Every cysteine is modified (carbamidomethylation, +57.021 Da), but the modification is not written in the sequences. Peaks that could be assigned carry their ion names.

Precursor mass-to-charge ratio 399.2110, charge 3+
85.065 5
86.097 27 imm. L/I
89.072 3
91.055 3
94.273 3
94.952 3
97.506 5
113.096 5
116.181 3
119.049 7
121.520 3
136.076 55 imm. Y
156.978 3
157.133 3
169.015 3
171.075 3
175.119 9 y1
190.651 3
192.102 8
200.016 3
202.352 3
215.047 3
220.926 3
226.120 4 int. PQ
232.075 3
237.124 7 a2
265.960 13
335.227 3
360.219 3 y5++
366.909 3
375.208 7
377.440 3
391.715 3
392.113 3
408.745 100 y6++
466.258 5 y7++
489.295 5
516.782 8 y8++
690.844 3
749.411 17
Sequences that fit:
- YTDPQFIRR (0.95)
Modified residues: none | Monoisotopic mass: 1194.6146 Da | Precursor mass error: -2.8 ppm | Share of listed intensity explained: 62% | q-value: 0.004 | Source protein: Putative ribosomal protein L13 (C3747_29g191, A0A2V2VUQ5) | Organism: Trypanosoma cruzi | Measured neutral mass: 1194.611 Da | Order not shown by the fragments: Q5-R8

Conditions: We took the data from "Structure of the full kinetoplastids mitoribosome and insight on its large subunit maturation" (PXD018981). Species listed for the study: Leishmania tarentolae and Trypanosoma cruzi cruzi. For digestion, trypsin was used. Acquisition was done on Q Exactive.